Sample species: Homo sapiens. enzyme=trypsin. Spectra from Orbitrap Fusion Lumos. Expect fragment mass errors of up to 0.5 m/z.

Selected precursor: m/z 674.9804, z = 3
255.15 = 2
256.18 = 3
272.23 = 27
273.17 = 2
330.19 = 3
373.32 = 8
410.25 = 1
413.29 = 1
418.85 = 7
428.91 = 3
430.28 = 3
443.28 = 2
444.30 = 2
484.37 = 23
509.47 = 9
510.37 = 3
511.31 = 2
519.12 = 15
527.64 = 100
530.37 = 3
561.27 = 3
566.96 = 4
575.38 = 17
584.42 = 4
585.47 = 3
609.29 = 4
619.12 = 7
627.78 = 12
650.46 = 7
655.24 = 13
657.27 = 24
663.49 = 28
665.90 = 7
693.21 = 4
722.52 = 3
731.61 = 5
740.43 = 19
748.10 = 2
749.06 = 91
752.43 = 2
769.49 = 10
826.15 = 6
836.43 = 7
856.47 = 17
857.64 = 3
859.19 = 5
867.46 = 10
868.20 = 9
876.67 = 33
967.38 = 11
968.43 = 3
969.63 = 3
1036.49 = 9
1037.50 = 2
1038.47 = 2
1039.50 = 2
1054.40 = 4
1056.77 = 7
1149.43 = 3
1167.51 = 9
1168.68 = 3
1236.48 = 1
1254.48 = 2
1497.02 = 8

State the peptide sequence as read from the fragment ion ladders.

The precursor at m/z 674.9804, charge 3+, has a neutral mass of 2021.919 Da.

Beginning at water plus a proton (19.018), read the y ions from the C-terminus:
y2 272.23: +253.21 = a gap consistent with P + R
y3 373.32: +101.09 = T
y4 430.28: +56.96 = G
y5 527.64: +97.36 = P
y6 655.24: +127.60 = Q
y7 769.49: +114.25 = N
y8 856.47: +86.98 = S
y10 1056.77: +200.30 = a gap consistent with A + E, or L/I + S, or T + V
What remains between the final y ion and the whole peptide (MH+)? 966.16 = an unread stretch

For the b series, read from the N-terminus and start from a proton (1.007):
b? 722.52: +721.51 = an unread stretch
b? 836.43: +113.91 = N
b? 967.38: +130.95 = M
b? 1054.40: +87.02 = S
b? 1167.51: +113.11 = L/I
b? 1254.48: +86.97 = S

Reading, N- to C-terminus: (721.51 Da)NMSLSNQPGT(253.21 Da) (unresolved stretches are given as masses). Leu and Ile weigh the same, so both are written L.

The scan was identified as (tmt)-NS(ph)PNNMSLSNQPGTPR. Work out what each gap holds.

721.51: (tmt)-NS(ph)PN, 721.300 by calculation
253.21: PR, 253.154 by calculation
The peptide's calculated mass is 2021.919 Da.

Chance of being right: 0.99
Fragment annotation:
- 272.23: y2
- 373.32: y3
- 413.29: b2-H3PO4
- 428.91: y8^2
- 430.28: y4
- 484.37: b6^2
- 509.47: y5-H2O
- 527.64: y5
- 575.38: b8-H2O^2
- 584.42: b8^2
- 627.78: b9^2
- 655.24: y6
- 722.52: b4
- 749.06: b11^2
- 769.49: y7
- 826.15: b13^2
- 836.43: b5
- 856.47: y8
- 857.64: y8 13C
- 867.46: b14-H2O^2
- 876.67: b14^2
- 967.38: b6
- 968.43: b6 13C
- 1036.49: b7-H2O
- 1037.50: b7-H2O 13C
- 1054.40: b7
- 1056.77: y10
- 1167.51: b8
- 1168.68: b8 13C
- 1254.48: b9